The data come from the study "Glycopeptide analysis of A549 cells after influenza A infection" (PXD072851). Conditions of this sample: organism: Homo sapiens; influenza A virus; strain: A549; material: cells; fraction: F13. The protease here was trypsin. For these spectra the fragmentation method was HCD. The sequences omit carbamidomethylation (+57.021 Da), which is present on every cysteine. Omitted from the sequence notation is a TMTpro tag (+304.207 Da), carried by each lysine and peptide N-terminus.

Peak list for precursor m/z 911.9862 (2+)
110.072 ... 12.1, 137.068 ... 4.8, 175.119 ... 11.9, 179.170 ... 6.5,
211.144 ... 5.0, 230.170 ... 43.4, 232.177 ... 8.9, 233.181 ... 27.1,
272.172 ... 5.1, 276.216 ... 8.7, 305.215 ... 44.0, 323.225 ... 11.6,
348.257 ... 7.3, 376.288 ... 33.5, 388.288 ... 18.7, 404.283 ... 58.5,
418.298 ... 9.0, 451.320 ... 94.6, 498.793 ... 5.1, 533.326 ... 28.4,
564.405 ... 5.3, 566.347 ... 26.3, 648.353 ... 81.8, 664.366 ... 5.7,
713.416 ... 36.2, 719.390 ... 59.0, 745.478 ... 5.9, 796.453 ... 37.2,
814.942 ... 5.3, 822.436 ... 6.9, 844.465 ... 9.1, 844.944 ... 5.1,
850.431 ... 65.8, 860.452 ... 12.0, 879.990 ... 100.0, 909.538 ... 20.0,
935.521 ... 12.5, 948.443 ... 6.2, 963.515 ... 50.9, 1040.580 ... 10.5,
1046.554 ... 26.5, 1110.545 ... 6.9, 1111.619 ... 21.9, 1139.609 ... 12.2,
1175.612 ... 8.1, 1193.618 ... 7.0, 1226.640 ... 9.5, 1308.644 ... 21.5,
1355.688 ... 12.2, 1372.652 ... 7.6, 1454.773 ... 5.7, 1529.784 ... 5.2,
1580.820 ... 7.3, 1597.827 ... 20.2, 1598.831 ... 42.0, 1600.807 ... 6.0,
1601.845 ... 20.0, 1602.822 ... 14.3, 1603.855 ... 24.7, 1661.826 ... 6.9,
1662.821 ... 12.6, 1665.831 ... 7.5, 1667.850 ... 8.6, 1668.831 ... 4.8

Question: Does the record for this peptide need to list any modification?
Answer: Yes. Present: oxidation on M7.

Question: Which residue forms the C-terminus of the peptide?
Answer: K, lysine.

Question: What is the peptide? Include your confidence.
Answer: VEDAMLM[Oxidation]FDK
Assignment confidence: 99%

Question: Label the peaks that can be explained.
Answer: intact tag 305.215 | a1 376.288 | b1 404.283 | y1 451.320 | b2 533.326 | y2 566.347 | b3 648.353 | y3 713.416 | b4 719.390 | y4-CH4SO 796.453 | a5 822.436 | b5 850.431 | y4 860.452 | parent-CH4SO++ 879.990 | y5-CH4SO 909.538 | a6 935.521 | b6 963.515 | y6-CH4SO 1040.580 | b7-CH4SO 1046.554 | b7 1110.545 | y7-CH4SO 1111.619 | y7 1175.612 | b8-CH4SO 1193.618 | y8-CH4SO 1226.640 | b9-CH4SO 1308.644 | y9-CH4SO 1355.688 | b9 1372.652